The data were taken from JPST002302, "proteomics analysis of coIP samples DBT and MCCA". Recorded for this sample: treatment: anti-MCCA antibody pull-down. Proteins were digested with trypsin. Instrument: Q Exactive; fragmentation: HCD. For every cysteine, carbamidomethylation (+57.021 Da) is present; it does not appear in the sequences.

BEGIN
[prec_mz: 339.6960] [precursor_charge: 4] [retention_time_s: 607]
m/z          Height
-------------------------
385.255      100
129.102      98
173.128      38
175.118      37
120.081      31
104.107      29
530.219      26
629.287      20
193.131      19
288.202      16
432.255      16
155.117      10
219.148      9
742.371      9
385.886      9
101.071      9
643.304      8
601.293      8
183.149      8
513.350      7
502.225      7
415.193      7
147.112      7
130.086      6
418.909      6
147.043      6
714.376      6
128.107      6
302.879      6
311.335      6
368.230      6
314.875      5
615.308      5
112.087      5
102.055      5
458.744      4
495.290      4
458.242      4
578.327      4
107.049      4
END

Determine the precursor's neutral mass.
M = (m/z − 1.00728) × 4 = 1354.755 Da.

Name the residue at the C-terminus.
It is arginine (R).

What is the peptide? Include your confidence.
TVDREELKPIR, secure, 99%

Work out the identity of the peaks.
175.118 -> y1; 288.202 -> y2; 385.255 -> y3; 193.131 -> y3 2+; 513.350 -> y4; 578.327 -> y9 2+; 385.886 -> y9 3+; 418.909 -> y10 3+; 601.293 -> b5; 368.230 -> y3-NH3; 173.128 -> a2; 415.193 -> int. REE; 530.219 -> int. DREE; 102.055 -> imm(E); 112.087 -> imm(R-NH3)

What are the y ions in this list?
y1, y2, y3, y4, y9 and y10.

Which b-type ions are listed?
b5.